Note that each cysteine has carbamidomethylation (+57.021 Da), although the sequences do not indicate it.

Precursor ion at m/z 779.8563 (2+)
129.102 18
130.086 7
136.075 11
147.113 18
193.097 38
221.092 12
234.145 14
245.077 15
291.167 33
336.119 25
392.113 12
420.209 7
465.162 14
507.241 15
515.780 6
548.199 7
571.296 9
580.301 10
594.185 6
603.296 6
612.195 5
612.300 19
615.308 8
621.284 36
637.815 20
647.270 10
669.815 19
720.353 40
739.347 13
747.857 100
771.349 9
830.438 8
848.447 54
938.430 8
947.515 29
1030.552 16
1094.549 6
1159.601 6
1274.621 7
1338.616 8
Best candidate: GYDEM[Oxidation]VKVNSEGSK (almost certain)
Monoisotopic mass: 1557.6981 Da | Precursor mass error: -0.0 ppm | Explained intensity: 95% | Bonds covered: 12 of 13 | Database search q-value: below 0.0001 | Order not fixed by the main ion series: G1-Y2
Peak assignments:
129.102 18 y1-H2O
130.086 7 y1-NH3
136.075 11 Y immonium
147.113 18 y1
193.097 38 a2
221.092 12 b2
234.145 14 y2
245.077 15 internal-DE
291.167 33 y3
336.119 25 b3
392.113 12 internal-DEM[Oxidation]
420.209 7 y4
465.162 14 b4
507.241 15 y5
515.780 6 n/a
548.199 7 b5-CH4SO
571.296 9 n/a
580.301 10 y11-CH4SO^2
594.185 6 b5-H2O
603.296 6 y11-H2O^2
612.195 5 b5
612.300 19 y11^2
615.308 8 n/a
621.284 36 y6
637.815 20 y12-CH4SO^2
647.270 10 b6-CH4SO
669.815 19 y12^2
720.353 40 y7
739.347 13 n/a
747.857 100 precursor-CH4SO^2
771.349 9 precursor-NH3^2
830.438 8 y8-H2O
848.447 54 y8
938.430 8 b8
947.515 29 y9
1030.552 16 y10-CH4SO
1094.549 6 y10
1159.601 6 y11-CH4SO
1274.621 7 y12-CH4SO
1338.616 8 y12

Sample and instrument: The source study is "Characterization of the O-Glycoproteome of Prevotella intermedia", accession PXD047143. The sample derives from Prevotella intermedia ATCC 25611 = DSM 20706. Recorded for this sample: strain: ATCC 25611. Proteolysis was carried out with trypsin. The measurements were made on Orbitrap Fusion Lumos.